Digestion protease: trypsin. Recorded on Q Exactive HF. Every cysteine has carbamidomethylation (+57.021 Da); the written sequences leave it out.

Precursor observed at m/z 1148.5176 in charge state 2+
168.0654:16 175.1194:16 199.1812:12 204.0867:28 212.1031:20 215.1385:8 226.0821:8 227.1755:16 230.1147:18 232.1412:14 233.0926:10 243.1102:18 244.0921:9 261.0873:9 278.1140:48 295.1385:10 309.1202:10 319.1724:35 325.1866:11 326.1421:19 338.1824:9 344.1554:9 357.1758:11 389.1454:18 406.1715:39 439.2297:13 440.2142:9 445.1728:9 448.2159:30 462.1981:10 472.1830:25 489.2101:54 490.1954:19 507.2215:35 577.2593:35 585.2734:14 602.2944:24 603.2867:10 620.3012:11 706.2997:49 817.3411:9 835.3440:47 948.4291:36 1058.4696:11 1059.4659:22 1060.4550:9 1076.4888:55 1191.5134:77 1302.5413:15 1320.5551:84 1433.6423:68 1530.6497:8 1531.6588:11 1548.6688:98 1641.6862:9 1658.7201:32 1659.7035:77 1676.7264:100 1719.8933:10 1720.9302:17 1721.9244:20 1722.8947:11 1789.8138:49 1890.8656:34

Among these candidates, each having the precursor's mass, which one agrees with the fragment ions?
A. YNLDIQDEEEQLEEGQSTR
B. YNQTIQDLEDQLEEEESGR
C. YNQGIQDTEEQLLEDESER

YNQTIQDLEDQLEEEESGR, candidate B.

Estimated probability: 99%
Interpreted peaks:
- 175.1194: y1
- 212.1031: internal QT-H2O
- 215.1385: internal TI
- 230.1147: internal QT
- 232.1412: y2
- 243.1102: internal NQ
- 244.0921: internal QD
- 261.0873: b2-NH3
- 278.1140: b2
- 319.1724: y3
- 344.1554: internal NQT
- 357.1758: internal IQD
- 389.1454: b3-NH3
- 406.1715: b3
- 448.2159: y4
- 489.2101: b4-H2O
- 490.1954: b4-NH3
- 507.2215: b4
- 577.2593: y5
- 602.2944: b5-H2O
- 620.3012: b5
- 706.2997: y6
- 817.3411: y7-H2O
- 835.3440: y7
- 948.4291: y8
- 1058.4696: y9-H2O
- 1059.4659: y9-NH3
- 1076.4888: y9
- 1191.5134: y10
- 1302.5413: y11-H2O
- 1320.5551: y11
- 1433.6423: y12
- 1530.6497: y13-H2O
- 1531.6588: y13-H2O iso1
- 1548.6688: y13
- 1658.7201: y14-H2O
- 1659.7035: y14-NH3
- 1676.7264: y14
- 1789.8138: y15
- 1890.8656: y16